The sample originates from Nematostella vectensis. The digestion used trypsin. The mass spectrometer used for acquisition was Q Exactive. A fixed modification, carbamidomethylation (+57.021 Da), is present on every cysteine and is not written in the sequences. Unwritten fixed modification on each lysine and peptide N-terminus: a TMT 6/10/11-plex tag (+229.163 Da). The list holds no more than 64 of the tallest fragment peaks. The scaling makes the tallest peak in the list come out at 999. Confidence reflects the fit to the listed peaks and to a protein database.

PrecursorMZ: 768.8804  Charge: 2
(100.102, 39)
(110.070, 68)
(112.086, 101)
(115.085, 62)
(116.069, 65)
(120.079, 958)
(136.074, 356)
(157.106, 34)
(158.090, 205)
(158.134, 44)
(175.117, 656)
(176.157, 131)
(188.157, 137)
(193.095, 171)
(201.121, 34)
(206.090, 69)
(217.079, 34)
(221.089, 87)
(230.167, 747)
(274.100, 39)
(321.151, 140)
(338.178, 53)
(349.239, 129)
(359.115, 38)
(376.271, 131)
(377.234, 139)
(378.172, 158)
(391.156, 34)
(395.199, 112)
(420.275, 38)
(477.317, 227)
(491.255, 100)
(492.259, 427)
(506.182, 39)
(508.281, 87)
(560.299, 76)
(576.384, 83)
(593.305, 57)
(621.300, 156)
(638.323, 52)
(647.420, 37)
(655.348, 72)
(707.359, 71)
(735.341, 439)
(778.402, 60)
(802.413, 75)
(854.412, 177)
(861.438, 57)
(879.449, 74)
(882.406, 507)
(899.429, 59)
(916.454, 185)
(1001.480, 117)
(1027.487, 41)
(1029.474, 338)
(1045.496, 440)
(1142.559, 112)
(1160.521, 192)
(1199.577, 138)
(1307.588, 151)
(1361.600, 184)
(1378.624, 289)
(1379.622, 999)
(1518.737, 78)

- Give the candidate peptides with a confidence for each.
  #1 FDENFFLGYR, high

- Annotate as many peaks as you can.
  imm(R-NH3) = 112.09 | imm(F) = 120.08 | imm(Y) = 136.07 | y1-H2O = 157.11 | y1-NH3 = 158.09 | y1 = 175.12 | GY-CO internal = 193.10 | GY internal = 221.09 | tag ion = 230.17 | y2-NH3 = 321.15 | y2 = 338.18 | a1 = 349.24 | DEN internal = 359.12 | b1 = 377.23 | y3-NH3 = 378.17 | ENF internal = 391.16 | y3 = 395.20 | y4-NH3 = 491.26 | b2 = 492.26 | DENF internal = 506.18 | y4 = 508.28 | a3 = 593.31 | b3 = 621.30 | y5-NH3 = 638.32 | y5 = 655.35 | b4 = 735.34 | y6 = 802.41 | a5 = 854.41 | b5 = 882.41 | y7-NH3 = 899.43 | y7 = 916.45 | a6 = 1001.48 | y8-H2O = 1027.49 | b6 = 1029.47 | y8 = 1045.50 | b7 = 1142.56 | y9 = 1160.52 | b8 = 1199.58